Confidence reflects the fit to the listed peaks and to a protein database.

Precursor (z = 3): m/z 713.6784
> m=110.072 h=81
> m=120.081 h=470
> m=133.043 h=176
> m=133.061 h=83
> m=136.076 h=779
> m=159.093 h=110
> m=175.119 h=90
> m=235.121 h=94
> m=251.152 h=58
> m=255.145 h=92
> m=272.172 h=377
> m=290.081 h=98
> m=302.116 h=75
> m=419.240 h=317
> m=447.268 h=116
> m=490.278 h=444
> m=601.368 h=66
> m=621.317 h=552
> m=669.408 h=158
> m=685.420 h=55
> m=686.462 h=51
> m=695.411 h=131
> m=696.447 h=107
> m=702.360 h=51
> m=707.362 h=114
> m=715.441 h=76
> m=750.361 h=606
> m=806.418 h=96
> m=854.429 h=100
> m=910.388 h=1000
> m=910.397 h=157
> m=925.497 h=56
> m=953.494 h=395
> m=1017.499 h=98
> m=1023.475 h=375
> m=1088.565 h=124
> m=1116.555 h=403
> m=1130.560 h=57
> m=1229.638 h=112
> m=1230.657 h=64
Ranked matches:
- VPHIPFDFYLC[Carbamidomethyl]EMAFPR | confident, 99%
Modifications: carbamidomethylation on C11; Precursor error: +0.7 ppm; Explained intensity: 80%; Cleavages seen: 11 of 16; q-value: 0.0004; Protein match: Interleukin enhancer-binding factor 2 (ILF2, Q12905)
Peak identities: 110.072 [imm(H)], 120.081 [imm(F)], 133.043 [imm(C(cam))], 136.076 [imm(Y)], 175.119 [y1], 235.121 [internal-PH], 251.152 [internal-HI], 255.145 [y2-17], 272.172 [y2], 290.081 [internal-C[Carbamidomethyl]E], 419.240 [y3], 447.268 [b4], 490.278 [y4], 621.317 [y5], 750.361 [y6], 806.418 [b7], 910.388 [y7], 925.497 [a8], 953.494 [b8], 1023.475 [y8], 1116.555 [b9], 1229.638 [b10]

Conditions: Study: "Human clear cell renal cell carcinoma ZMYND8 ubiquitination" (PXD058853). Species of origin: Homo sapiens. Recorded for this sample: strain: HEK293T; material: cell lysate immunoprecipitate; genotype: overexpression of tagged ZMYND8, ubiquitin and SPOP. Enzymatic digestion was performed using trypsin. Measured on LTQ Orbitrap Elite. The peak lists were processed by MaxQuant, which moves fragments of known charge to their 1+ m/z.